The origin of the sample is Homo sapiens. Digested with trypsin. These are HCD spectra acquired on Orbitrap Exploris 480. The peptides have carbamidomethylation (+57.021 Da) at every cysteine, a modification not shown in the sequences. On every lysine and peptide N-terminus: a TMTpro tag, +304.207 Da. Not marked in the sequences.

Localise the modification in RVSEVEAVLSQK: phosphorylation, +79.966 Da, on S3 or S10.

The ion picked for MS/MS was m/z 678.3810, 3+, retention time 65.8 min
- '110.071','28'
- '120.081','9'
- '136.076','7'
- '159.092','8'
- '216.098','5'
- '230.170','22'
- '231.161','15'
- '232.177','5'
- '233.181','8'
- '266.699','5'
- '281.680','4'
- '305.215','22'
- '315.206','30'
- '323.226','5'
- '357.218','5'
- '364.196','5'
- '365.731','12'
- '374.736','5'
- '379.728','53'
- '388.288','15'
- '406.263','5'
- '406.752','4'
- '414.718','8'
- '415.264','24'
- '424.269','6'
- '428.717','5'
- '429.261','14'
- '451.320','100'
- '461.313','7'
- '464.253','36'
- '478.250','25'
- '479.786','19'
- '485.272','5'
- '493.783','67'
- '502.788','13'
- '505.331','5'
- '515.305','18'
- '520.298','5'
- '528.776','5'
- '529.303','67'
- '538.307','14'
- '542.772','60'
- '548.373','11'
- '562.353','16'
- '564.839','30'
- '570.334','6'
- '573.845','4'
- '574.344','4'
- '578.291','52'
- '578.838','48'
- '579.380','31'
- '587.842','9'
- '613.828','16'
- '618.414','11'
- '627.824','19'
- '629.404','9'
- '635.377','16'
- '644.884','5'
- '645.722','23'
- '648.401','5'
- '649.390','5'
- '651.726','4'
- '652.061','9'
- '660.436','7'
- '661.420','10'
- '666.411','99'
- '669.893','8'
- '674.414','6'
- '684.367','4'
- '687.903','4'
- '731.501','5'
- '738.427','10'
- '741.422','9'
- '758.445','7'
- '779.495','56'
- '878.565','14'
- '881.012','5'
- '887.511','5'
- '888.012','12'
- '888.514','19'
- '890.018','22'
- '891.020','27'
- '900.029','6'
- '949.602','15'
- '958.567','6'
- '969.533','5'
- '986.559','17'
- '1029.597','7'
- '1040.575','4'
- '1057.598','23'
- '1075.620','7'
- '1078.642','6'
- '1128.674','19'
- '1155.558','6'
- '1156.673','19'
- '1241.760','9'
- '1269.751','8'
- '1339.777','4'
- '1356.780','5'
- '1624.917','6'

The fragment evidence, b6(2+) at 542.772, y3 at 666.411 and y4 at 779.495, agrees with S3 but not with S10. It is on S3, making the peptide RVS[Phospho]EVEAVLSQK.

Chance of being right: 0.99
Peaks accounted for: y1 = 451.320, y2 = 579.380, y3 = 666.411, y4 = 779.495, y5 = 878.565, y6 = 949.602, y7 = 1078.642, b1 = 461.313, b1(2+) = 231.161, b3(2+) = 364.196, b4(2+) = 428.717, b5(2+) = 478.250, b6(2+) = 542.772, b7(2+) = 578.291, b8(2+) = 627.824, b9(2+) = 684.367, y2-NH3 = 562.353, y2-NH3(2+) = 281.680, y3-H2O = 648.401, y3-NH3 = 649.390, b3-H3PO4 = 629.404, b3-H3PO4(2+) = 315.206, b4-H3PO4 = 758.445, b4-H3PO4(2+) = 379.728, b5-H3PO4(2+) = 429.261, b6-H3PO4 = 986.559, b6-H3PO4(2+) = 493.783, b7-H3PO4 = 1057.598, b7-H3PO4(2+) = 529.303, b8-H3PO4 = 1156.673, b8-H3PO4(2+) = 578.838, b9-H3PO4 = 1269.751, b9-H3PO4(2+) = 635.377, b10-H3PO4 = 1356.780, prec-H3PO4(3+) = 645.722, internal SQ = 216.098, tag ion = 305.215